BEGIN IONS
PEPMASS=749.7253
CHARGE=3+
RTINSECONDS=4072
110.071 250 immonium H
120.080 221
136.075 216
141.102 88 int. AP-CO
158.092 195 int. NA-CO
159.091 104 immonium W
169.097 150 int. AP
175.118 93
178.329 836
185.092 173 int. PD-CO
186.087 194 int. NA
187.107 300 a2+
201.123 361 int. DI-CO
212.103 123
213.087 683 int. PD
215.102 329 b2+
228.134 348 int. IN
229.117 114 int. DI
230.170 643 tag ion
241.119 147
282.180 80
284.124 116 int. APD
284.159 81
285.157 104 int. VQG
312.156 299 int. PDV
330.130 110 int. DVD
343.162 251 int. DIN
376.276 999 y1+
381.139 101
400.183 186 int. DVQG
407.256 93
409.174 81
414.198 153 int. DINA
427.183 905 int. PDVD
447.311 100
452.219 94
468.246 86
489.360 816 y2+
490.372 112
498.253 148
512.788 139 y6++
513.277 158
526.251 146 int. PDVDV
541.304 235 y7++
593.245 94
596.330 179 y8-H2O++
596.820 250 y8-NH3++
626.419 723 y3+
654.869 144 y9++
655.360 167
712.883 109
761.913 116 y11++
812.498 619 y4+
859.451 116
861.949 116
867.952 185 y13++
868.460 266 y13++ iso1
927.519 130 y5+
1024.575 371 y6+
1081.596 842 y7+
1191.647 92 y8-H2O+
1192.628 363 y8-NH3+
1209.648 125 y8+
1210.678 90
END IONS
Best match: VDINAPDVDVQGPDWHLK(tmt), confident
Calculated monoisotopic mass: 2246.1534 Da
Mass error: +0.3 ppm
Explained intensity: 79%
Taxon: Homo sapiens
Observed mass: 2246.154 Da

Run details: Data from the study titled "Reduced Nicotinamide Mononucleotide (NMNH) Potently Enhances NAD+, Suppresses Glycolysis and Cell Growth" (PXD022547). Material from Homo sapiens was analysed. Sample details: material: cultured cells. Peptides were produced with trypsin as the protease. The instrument was Orbitrap Fusion Lumos, and the fragmentation method was HCD.